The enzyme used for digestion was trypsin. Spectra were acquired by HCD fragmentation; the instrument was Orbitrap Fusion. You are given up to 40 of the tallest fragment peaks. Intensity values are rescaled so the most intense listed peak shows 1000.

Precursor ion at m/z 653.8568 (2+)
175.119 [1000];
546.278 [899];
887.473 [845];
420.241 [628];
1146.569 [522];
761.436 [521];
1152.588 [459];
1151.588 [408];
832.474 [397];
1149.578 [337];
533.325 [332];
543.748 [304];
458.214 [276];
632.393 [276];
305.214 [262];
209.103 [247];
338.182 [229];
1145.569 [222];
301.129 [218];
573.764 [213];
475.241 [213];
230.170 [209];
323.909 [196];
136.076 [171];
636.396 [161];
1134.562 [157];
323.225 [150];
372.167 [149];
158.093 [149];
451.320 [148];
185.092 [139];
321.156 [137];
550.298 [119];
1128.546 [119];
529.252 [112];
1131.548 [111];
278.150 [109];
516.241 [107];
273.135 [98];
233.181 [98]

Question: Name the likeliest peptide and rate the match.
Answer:
- [TMTpro]-DIVEAHYR (0.99)

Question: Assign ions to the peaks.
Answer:
* 175.119 = y1
* 546.278 = y4
* 887.473 = y7
* 420.241 = b1
* 761.436 = b4
* 832.474 = b5
* 533.325 = b2
* 458.214 = y3-NH3
* 632.393 = b3
* 305.214 = tag ion
* 209.103 = int(AH)
* 338.182 = y2
* 301.129 = int(HY)
* 475.241 = y3
* 136.076 = Imm-Y
* 372.167 = int(AHY)
* 158.093 = y1-NH3
* 321.156 = y2-NH3
* 529.252 = y4-NH3
* 273.135 = int(HY-CO)

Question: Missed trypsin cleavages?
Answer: No site was missed.

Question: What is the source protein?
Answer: Glutamine synthetase (Glul, P09606), residues 174 to 181; number of other genes with the same peptide: 1.

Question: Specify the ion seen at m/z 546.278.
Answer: The annotation at m/z 546.278 is y4, which stands for the last 4 residues (AHYR), charge 1+.

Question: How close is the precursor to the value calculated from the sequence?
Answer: The calculated m/z equals 653.8574; accordingly, the error equals -0.9 ppm.